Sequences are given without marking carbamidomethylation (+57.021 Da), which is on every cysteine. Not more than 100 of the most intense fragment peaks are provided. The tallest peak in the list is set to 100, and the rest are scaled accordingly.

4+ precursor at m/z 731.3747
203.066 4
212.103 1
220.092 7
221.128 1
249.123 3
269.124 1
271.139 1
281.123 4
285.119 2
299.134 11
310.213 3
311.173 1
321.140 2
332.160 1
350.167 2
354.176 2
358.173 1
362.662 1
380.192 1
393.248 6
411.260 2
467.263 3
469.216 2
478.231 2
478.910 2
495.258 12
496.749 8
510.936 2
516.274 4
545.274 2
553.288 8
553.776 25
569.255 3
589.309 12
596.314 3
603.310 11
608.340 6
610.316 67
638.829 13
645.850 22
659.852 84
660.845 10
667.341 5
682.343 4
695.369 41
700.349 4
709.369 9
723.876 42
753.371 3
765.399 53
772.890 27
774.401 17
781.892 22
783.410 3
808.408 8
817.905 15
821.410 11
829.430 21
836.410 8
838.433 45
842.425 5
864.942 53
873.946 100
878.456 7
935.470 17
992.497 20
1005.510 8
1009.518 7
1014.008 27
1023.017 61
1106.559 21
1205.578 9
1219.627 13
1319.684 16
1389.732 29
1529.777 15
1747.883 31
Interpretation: IPAGQTMHVGLNVAGTQAPSNPVLTFTSN, 0.98
Modifications: none; Molecular formula: C127H204N36O41S; Share of listed intensity explained: 72%; Bond coverage: 17 of 28; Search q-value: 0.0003; Organism: Clavibacter nebraskensis
What each peak is: 203.066 -> y2-NH3; 212.103 -> int. NP; 220.092 -> y2; 221.128 -> int. TF-CO; 249.123 -> int. TF; 281.123 -> int. PSN-H2O; 299.134 -> int. PSN; 310.213 -> int. PVL; 311.173 -> int. NPV; 321.140 -> y3; 354.176 -> int. PAGQ; 358.173 -> int. AGQT; 411.260 -> int. PVLT; 467.263 -> b5; 495.258 -> int. PSNPV; 496.749 -> b10^2; 553.288 -> b11^2; 569.255 -> y5; 608.340 -> int. PSNPVL; 610.316 -> b12^2; 659.852 -> b13^2; 682.343 -> y6; 695.369 -> b14^2; 723.876 -> b15^2; 765.399 -> b16-H2O^2; 774.401 -> b16^2; 808.408 -> a8; 829.430 -> b17-H2O^2; 836.410 -> b8; 838.433 -> b17^2; 864.942 -> b18-H2O^2; 873.946 -> b18^2; 878.456 -> y8; 935.470 -> b9; 992.497 -> b10; 1014.008 -> b21-H2O^2; 1023.017 -> b21^2; 1219.627 -> b12; 1389.732 -> b14; 1529.777 -> b16-H2O

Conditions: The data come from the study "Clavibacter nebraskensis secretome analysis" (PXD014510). The sample originates from Clavibacter nebraskensis NCPPB 2581. The sample: material: bacterial secretome; strain: DOAB232 (weakly aggressive); medium: tomato xylem sap (non-host). The proteins were cleaved with trypsin. Note that the instrument was Q Exactive.